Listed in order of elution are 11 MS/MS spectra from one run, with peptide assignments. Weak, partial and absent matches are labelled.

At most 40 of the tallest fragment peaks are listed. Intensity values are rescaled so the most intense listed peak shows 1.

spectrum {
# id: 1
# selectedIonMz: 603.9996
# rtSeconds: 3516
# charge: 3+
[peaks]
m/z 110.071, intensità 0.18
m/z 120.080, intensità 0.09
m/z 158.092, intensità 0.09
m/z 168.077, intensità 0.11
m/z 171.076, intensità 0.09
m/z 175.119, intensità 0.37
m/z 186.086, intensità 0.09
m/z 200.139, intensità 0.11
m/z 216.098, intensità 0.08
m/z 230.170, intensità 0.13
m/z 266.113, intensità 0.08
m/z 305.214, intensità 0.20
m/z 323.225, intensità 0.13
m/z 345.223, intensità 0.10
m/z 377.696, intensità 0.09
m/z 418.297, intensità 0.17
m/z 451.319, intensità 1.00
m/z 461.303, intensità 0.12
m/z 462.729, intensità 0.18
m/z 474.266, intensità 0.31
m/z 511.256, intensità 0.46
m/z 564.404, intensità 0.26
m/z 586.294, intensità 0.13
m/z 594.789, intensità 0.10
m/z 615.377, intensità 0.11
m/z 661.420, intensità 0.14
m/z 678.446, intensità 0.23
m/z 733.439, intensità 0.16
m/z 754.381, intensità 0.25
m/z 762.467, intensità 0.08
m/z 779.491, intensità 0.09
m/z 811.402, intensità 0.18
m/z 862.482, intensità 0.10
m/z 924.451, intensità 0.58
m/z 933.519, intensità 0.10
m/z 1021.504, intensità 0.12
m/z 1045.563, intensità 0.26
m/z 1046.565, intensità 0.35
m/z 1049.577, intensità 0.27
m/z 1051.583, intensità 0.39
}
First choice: IGQDGISTSATTNLK(+304.21) - 90%
Annotated peaks:
451.319 → y1
564.404 → y2
754.381 → b8-H2O
678.446 → y3
305.214 → whole tag
661.420 → y3-NH3
779.491 → y4
762.467 → y4-NH3

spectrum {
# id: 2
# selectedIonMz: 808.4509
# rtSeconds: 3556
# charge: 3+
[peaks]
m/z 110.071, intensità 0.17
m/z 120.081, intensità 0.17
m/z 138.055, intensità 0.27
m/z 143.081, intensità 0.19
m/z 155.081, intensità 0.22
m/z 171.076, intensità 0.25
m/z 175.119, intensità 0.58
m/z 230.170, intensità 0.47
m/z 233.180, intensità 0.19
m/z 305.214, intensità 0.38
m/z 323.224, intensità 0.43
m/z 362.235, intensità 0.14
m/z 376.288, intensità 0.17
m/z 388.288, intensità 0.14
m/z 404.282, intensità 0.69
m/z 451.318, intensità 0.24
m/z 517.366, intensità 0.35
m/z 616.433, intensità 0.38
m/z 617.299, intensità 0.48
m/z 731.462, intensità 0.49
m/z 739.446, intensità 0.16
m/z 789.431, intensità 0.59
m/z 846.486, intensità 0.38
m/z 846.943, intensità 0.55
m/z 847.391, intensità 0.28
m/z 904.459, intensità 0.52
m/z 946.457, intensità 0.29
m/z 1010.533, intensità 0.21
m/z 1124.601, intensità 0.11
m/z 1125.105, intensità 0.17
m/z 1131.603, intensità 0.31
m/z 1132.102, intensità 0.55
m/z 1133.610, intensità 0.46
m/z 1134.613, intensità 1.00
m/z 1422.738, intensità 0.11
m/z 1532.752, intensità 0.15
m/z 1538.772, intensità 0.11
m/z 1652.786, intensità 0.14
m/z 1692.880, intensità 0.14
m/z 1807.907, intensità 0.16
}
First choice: (+304.21)-VLVN(+0.98)DAQK(+304.21)VTEGQQER - 99%
Annotated peaks:
404.282 → b1
789.431 → y11²⁺
175.119 → y1
846.943 → y12²⁺
904.459 → y13²⁺
731.462 → b4
617.299 → y5
616.433 → b3
846.486 → b5
305.214 → whole tag
517.366 → b2
946.457 → y8
847.391 → y7
1010.533 → y15²⁺
376.288 → a1
1125.105 → b15²⁺
1807.907 → y13
739.446 → b8²⁺
1692.880 → y12

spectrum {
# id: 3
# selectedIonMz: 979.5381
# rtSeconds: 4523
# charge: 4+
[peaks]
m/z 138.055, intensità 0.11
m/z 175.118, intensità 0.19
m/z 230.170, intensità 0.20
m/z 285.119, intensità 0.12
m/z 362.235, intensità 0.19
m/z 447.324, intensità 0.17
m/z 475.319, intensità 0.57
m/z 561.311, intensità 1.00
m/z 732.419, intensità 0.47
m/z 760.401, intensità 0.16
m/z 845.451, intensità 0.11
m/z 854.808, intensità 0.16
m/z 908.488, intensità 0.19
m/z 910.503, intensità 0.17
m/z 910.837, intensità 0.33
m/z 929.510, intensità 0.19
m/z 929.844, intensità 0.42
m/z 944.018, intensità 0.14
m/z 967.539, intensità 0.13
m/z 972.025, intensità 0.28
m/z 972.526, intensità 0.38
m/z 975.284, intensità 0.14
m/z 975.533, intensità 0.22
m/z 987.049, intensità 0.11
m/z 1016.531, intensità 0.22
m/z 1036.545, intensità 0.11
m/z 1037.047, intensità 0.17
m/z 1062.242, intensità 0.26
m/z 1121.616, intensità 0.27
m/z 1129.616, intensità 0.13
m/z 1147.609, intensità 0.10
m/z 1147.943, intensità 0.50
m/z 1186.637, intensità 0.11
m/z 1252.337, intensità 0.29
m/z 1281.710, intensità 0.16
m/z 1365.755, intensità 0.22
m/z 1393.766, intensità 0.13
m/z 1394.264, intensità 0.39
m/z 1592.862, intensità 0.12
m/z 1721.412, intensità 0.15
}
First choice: (+304.21)-GLP(+15.99)GSP(+15.99)GNIGPAGK(+304.21)EGPVGLP(+15.99)GIDGRP(+15.99)GPIGPAGAR - 35%
Annotated peaks:
561.311 → y12²⁺
475.319 → b2
732.419 → b5
929.844 → y27³⁺+i
1394.264 → y27²⁺+i
972.526 → y21²⁺+i
910.837 → y26³⁺+i
972.025 → y21²⁺
1121.616 → y12
1016.531 → b8
975.533 → precursor-NH3⁴⁺+i
929.510 → y27³⁺
175.118 → y1
908.488 → y10
362.235 → b1
1037.047 → y22²⁺+i
447.324 → a2
910.503 → y26³⁺
760.401 → y16²⁺
975.284 → precursor-NH3⁴⁺
1129.616 → b9
1393.766 → y27²⁺
285.119 → int P(+15.99)GN
987.049 → b15²⁺
1186.637 → b10
1036.545 → y22²⁺
845.451 → y18²⁺
1147.609 → y34³⁺

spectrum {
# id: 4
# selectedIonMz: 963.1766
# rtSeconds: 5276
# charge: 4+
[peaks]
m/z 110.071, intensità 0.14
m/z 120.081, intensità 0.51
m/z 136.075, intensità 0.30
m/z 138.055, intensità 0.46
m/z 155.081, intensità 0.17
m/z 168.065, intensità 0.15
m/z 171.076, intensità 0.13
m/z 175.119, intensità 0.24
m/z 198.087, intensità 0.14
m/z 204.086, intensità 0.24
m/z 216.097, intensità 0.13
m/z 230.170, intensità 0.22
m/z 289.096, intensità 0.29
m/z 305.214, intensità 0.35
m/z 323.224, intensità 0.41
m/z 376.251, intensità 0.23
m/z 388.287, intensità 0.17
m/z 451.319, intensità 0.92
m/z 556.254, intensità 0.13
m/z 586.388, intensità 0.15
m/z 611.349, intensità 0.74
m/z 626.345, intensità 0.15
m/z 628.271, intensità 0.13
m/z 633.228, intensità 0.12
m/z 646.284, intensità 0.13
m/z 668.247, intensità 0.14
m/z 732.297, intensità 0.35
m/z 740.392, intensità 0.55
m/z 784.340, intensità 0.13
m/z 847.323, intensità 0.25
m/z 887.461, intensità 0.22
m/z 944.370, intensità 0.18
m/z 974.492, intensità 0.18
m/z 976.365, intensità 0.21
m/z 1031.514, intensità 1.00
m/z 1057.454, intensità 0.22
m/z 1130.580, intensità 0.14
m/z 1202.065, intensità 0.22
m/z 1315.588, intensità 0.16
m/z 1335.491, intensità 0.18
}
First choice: TGAC(+57.02)QDVDEC(+57.02)QAIPGLC(+57.02)QGGNC(+57.02)INTVGSFEC(+57.02)K(+304.21) - 90%
Annotated peaks:
1031.514 → y6
451.319 → y1
611.349 → y2
740.392 → y3
120.081 → immonium F
305.214 → whole tag
732.297 → b7
289.096 → int C(+57.02)Q
847.323 → b8
887.461 → y4
976.365 → b9
1335.491 → b12
974.492 → y5
155.081 → int PG
1130.580 → y7
198.087 → int NT-H2O
216.097 → int NT
556.254 → int PGLC(+57.02)Q
633.228 → b6

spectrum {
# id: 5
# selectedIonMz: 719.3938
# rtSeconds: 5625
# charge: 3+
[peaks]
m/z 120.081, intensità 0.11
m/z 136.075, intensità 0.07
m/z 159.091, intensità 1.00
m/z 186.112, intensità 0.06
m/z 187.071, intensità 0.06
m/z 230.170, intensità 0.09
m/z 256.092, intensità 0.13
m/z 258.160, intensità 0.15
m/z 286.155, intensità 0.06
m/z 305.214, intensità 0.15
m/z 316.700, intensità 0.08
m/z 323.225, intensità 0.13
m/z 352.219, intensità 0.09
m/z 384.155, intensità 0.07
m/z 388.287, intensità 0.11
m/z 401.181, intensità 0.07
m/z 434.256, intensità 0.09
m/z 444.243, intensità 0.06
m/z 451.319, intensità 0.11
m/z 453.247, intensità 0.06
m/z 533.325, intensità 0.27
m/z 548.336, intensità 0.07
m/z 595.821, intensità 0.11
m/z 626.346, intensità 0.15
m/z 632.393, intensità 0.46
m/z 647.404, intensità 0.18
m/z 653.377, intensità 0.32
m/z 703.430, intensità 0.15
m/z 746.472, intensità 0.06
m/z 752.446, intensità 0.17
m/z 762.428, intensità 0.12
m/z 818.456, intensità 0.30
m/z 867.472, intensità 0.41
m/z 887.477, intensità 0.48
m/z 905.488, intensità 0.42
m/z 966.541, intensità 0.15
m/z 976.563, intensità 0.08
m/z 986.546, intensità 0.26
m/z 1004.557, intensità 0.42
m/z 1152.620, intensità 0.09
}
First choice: (+304.21)-EVVADSVWVDVK(+304.21)DS - 99%
Annotated peaks:
159.091 → immonium W
887.477 → b6-H2O
632.393 → b3
905.488 → b6
1004.557 → b7
867.472 → y5
653.377 → y3
818.456 → b5
533.325 → b2
986.546 → b7-H2O
647.404 → int DVK(+304.21)
752.446 → y4
305.214 → whole tag
966.541 → y6
626.346 → y8²⁺
703.430 → b4
258.160 → int VW-CO
762.428 → int DVK(+304.21)D
434.256 → b1
1152.620 → y7
976.563 → a7
548.336 → int K(+304.21)D
401.181 → int WVD
286.155 → int VW
746.472 → int VDVK(+304.21)
187.071 → int AD

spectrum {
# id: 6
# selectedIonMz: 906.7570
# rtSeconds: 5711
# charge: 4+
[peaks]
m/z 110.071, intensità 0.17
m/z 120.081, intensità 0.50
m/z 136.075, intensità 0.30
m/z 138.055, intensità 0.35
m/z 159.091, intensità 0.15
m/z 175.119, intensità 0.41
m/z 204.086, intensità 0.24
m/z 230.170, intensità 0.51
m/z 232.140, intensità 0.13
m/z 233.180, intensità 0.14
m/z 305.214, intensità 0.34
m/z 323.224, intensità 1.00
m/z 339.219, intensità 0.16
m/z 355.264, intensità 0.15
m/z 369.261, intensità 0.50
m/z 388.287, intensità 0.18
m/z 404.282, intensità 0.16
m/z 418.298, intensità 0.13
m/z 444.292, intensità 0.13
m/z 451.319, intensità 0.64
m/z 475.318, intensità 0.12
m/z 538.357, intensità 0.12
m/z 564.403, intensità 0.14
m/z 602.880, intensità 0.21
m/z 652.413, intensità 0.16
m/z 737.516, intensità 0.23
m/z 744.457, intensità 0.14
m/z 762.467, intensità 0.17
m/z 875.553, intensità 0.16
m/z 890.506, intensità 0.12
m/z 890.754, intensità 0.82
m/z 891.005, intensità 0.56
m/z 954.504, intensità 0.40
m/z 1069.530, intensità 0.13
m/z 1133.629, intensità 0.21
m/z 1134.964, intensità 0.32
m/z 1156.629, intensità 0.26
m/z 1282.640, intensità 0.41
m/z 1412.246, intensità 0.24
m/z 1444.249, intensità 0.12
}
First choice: (+304.21)-K(+304.21)PIQEVLK(+304.21)EM(+15.99)TDGGVDFSFEVIGR selected as M+1 - 90%
Annotated peaks:
369.261 → b1²⁺
120.081 → immonium F
1282.640 → y12
175.119 → y1
954.504 → y8
305.214 → whole tag
737.516 → b1
602.880 → b5²⁺
652.413 → b6²⁺
1069.530 → y9
232.140 → y2
444.292 → y4
890.506 → b16³⁺
538.357 → b4²⁺

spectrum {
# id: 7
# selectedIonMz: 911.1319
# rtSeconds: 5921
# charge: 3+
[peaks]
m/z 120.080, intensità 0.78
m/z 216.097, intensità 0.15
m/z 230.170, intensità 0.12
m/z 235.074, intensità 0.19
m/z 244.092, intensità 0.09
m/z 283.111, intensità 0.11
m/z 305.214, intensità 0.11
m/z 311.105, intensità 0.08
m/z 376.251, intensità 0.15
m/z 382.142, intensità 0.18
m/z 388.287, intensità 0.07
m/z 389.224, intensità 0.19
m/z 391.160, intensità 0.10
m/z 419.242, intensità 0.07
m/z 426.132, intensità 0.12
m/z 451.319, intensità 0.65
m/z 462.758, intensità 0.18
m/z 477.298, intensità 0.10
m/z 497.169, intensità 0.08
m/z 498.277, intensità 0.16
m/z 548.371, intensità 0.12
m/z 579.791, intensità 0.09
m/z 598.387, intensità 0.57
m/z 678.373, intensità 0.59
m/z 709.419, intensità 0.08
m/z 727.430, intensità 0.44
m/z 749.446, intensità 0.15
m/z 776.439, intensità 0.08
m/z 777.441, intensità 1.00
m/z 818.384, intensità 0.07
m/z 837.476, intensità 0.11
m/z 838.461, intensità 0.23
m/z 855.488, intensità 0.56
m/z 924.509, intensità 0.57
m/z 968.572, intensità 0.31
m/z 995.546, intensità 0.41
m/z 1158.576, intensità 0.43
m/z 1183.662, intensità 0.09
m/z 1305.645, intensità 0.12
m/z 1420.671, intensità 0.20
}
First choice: (+304.21)-ATSNVFAM(+31.99)FDQSQIQEFK(+304.21) - 90%
Annotated peaks:
777.441 → b5
120.080 → immonium F
451.319 → y1
678.373 → b4
598.387 → y2
924.509 → b6
855.488 → y4
727.430 → y3
1158.576 → b8
995.546 → b7
968.572 → y5
838.461 → y4-NH3
1420.671 → b10
235.074 → int AM(+31.99)
382.142 → int FAM(+31.99)
749.446 → a5
216.097 → int QS
376.251 → b1
1305.645 → b9
426.132 → int M(+31.99)FD
283.111 → int M(+31.99)F-CO
305.214 → whole tag
837.476 → y4-H2O
477.298 → b2
391.160 → int FDQ
1183.662 → y7
244.092 → int DQ
709.419 → y3-H2O
311.105 → int M(+31.99)F
497.169 → int AM(+31.99)FD
419.242 → y4-H2O²⁺

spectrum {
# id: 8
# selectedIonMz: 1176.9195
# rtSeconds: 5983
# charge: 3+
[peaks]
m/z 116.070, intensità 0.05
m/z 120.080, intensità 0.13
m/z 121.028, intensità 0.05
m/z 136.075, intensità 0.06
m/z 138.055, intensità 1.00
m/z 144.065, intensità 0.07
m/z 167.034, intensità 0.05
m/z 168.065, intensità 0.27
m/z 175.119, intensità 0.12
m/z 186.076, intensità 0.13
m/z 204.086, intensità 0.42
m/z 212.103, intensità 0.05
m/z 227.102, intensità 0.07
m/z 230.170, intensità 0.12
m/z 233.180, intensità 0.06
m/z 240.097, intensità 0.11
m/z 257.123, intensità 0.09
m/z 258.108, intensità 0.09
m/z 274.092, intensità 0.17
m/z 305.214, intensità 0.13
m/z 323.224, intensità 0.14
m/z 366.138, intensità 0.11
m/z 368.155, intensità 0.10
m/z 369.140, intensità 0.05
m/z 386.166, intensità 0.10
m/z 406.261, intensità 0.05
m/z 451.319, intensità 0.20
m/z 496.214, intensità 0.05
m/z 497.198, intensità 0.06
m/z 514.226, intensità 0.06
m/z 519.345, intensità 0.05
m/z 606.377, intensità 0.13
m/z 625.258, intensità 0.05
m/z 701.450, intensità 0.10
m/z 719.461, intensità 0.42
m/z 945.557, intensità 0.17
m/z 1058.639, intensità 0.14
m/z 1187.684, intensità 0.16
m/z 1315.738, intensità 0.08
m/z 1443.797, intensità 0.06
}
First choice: (+304.21)-TLSLPELEQQQEQQQEQQQEQVQMLAP(+15.99) - 45% or (+304.21)-TLSLPELEQQQEQQQEQQQEQVQM(+15.99)LAP - 45%
Annotated peaks under the best match:
719.461 → b4
945.557 → b6
1187.684 → b8
1058.639 → b7
606.377 → b3
305.214 → whole tag
386.166 → int EQQ
701.450 → b4-H2O
368.155 → int EQQ-H2O
1315.738 → b9
514.226 → int EQQQ
1443.797 → b10
519.345 → b2
406.261 → b1

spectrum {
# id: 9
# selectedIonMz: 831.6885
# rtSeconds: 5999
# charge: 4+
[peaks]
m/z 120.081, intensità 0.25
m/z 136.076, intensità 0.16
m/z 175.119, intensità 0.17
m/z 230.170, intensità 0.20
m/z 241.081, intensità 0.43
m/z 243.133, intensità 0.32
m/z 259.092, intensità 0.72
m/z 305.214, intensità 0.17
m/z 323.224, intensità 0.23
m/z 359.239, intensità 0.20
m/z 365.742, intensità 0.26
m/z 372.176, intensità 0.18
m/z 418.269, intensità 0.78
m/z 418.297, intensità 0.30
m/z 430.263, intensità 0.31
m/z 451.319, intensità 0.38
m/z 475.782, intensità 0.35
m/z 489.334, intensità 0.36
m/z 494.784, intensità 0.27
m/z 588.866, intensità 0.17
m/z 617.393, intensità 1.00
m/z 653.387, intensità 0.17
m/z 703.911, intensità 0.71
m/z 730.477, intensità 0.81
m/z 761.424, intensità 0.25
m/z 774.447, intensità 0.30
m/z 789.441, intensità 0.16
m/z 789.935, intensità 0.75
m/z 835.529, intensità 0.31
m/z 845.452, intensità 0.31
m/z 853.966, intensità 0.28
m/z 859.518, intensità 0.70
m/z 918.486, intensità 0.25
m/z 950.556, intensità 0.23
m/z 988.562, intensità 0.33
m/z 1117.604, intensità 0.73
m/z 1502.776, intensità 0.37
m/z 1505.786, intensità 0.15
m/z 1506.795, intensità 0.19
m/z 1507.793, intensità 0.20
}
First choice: (+304.21)-IAQLEEELEEEQGN(+0.98)TELIN(+0.98)DRLK(+304.21) - 95%
Annotated peaks:
617.393 → b3
730.477 → b4
418.269 → y4²⁺
789.935 → y11²⁺
1117.604 → b7
259.092 → int EE
703.911 → y9²⁺
859.518 → b5
241.081 → int EE-H2O
451.319 → y1
489.334 → b2
475.782 → y5²⁺
988.562 → b6
243.133 → int LE
835.529 → y4
845.452 → y12-NH3²⁺
418.297 → b1
853.966 → y12²⁺
918.486 → y13²⁺
761.424 → y10²⁺
950.556 → y5
372.176 → int LEE
305.214 → whole tag
653.387 → y8²⁺
588.866 → y7²⁺

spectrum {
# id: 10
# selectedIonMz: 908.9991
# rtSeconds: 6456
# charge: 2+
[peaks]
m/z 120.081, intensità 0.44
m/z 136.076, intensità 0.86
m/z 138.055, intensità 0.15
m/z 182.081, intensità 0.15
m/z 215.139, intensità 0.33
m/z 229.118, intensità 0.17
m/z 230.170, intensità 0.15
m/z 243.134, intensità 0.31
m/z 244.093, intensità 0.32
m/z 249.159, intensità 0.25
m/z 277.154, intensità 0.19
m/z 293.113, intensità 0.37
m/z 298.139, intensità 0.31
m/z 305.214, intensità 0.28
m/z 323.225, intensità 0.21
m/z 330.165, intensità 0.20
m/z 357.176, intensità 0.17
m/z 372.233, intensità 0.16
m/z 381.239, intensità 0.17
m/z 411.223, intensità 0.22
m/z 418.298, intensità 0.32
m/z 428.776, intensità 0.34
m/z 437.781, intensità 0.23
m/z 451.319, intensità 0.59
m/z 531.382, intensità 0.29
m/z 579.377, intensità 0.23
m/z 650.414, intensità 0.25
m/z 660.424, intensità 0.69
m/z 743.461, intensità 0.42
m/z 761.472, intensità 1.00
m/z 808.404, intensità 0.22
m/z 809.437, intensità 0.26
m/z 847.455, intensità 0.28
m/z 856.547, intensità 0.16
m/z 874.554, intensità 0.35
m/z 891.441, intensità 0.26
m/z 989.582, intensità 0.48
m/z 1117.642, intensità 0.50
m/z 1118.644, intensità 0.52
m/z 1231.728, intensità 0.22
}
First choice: (+304.21)-LLETIDQLYLEY - 99%
Annotated peaks:
761.472 → b4
136.076 → immonium Y
660.424 → b3
1118.644 → b7+i
1117.642 → b7
989.582 → b6
743.461 → b4-H2O
293.113 → y2-H2O
874.554 → b5
215.139 → int TI
244.093 → int DQ
418.298 → b1
243.134 → int LE
531.382 → b2
305.214 → whole tag
249.159 → int LY-CO
330.165 → int TID
277.154 → int LY
357.176 → int IDQ
229.118 → int ID
856.547 → b5-H2O
182.081 → y1

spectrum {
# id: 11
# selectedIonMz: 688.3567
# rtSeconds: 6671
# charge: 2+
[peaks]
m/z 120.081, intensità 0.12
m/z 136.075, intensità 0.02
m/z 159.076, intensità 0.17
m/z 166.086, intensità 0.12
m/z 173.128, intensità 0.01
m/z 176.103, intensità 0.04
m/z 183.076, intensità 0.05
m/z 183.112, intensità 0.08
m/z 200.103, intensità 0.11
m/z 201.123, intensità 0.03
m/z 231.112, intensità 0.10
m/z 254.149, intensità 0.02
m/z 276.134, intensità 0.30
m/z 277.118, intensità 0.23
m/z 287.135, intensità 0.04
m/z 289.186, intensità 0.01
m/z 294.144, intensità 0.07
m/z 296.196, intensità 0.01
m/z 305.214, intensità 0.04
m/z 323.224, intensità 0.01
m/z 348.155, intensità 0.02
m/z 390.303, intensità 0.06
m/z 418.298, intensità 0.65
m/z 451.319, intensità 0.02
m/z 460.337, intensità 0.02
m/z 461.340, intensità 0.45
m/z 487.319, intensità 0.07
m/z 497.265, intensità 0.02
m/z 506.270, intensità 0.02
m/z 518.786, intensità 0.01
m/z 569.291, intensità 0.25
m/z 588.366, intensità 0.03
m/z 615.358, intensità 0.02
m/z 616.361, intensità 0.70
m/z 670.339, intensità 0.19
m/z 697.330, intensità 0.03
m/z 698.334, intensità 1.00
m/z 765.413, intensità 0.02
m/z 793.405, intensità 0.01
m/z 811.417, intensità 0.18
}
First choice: (+304.21)-LC(+47.98)ELLSAQF - 90%
Annotated peaks:
698.334 → b3
418.298 → b1
276.134 → y2-H2O
569.291 → b2
277.118 → y2-NH3
670.339 → a3
811.417 → b4
159.076 → int SA
166.086 → y1
120.081 → immonium F
200.103 → int AQ
183.112 → int LS-H2O
294.144 → y2
390.303 → a1
287.135 → int SAQ
305.214 → whole tag
201.123 → int LS
348.155 → y3-NH3
793.405 → b4-H2O
173.128 → int LS-CO

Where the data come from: Taxon: Homo sapiens. Peptides were produced with trypsin as the protease. Instrument: Orbitrap Exploris 480; fragmentation: HCD.